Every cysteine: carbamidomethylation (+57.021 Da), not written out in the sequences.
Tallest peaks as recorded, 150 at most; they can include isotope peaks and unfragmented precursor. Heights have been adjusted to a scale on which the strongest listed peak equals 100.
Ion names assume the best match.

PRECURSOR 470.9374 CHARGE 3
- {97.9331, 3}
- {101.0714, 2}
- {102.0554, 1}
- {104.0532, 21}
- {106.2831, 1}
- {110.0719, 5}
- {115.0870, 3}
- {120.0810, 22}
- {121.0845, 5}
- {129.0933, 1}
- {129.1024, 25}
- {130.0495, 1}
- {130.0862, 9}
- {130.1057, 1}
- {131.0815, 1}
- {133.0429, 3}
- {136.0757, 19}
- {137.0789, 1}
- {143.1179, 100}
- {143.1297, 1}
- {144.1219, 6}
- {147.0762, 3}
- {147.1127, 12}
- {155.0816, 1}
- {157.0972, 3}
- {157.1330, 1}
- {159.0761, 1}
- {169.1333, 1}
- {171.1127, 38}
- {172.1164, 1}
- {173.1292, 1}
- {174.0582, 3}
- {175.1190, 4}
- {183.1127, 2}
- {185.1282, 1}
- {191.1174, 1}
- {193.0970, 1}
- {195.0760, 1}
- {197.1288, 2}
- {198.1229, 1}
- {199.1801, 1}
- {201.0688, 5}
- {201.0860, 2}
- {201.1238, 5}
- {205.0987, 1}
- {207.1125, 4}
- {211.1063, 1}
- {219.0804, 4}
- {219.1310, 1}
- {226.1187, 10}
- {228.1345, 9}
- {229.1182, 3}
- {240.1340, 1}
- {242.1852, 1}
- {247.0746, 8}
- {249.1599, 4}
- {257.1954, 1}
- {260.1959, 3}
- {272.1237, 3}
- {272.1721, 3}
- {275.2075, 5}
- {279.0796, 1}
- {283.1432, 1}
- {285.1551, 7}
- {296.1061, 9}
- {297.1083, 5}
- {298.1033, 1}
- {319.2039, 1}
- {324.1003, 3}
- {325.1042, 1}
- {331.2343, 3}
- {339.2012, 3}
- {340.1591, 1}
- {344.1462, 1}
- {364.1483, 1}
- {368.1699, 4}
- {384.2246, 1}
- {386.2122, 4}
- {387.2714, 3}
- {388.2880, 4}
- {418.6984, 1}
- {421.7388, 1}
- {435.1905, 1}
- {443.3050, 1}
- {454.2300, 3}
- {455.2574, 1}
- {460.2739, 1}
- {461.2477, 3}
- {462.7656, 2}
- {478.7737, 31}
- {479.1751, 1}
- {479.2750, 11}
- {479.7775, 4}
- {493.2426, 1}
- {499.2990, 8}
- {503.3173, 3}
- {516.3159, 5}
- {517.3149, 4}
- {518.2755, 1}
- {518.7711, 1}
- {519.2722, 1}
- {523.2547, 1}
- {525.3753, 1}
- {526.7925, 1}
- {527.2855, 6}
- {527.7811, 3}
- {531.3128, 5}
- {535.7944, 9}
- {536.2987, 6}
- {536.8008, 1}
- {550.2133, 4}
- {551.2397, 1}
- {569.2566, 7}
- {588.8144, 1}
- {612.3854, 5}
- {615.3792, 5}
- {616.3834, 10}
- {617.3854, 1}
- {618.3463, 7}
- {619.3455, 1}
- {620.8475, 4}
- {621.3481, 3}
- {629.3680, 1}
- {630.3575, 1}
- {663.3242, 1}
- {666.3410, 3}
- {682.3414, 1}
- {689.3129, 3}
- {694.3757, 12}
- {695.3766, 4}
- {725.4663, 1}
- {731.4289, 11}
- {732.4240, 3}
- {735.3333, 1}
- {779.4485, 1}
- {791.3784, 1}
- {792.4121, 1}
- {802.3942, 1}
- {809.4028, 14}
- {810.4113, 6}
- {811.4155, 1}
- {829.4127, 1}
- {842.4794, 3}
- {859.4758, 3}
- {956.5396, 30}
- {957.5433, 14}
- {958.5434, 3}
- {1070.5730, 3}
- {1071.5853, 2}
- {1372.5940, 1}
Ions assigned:
147.1127: y1
275.2075: y2
388.2880: y3
503.3173: y4
618.3463: y5
731.4289: y6
956.5396: y8
478.7737: y8^2+
1070.5730: y9
535.7944: y9^2+
620.8475: y11^2+
171.1127: b2
228.1345: b3
455.2574: b5
129.1024: y1-H2O
130.0862: y1-NH3
257.1954: y2-H2O
421.7388: y7-NH3^2+
526.7925: y9-H2O^2+
527.2855: y9-NH3^2+
143.1179: a2
157.0972: int(VG)
198.1229: int(PQ-CO)
201.1238: int(ID-CO)
226.1187: int(PQ)
229.1182: int(ID)
242.1852: int(IK)
285.1551: int(GLN)
339.2012: int(PQI)
340.1591: int(NPQ)
344.1462: int(IDD)
384.2246: int(VGLN)
454.2300: int(PQID)
569.2566: int(PQIDD)
682.3414: int(PQIDDI)
101.0714: imm(Q)
130.1057: y1-H2O iso1
144.1219: a2 iso1
172.1164: b2 iso1
479.2750: y8^2+ iso1
479.7775: y8^2+ iso2
536.2987: y9^2+ iso1
536.8008: y9^2+ iso2
619.3455: y5 iso1
621.3481: y11^2+ iso1
957.5433: y8 iso1
958.5434: y8 iso2
1071.5853: y9 iso1
Top hit: AVGLNPQIDDIKK
Reliability: 99%
Competing matches: -
Molecular formula: C62H107N17O20 | Precursor mass error: +1.8 ppm | Intensity explained: 56% | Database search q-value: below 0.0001 | Species: Nematostella vectensis | Precursor neutral mass: 1409.790 Da | Order not shown by the fragments: A1-V2, P6-Q7

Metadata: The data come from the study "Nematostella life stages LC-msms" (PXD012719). Organism(s): Nematostella vectensis. Digestion protease: trypsin. Mass spectrometer: Q Exactive. Fragmentation method: HCD.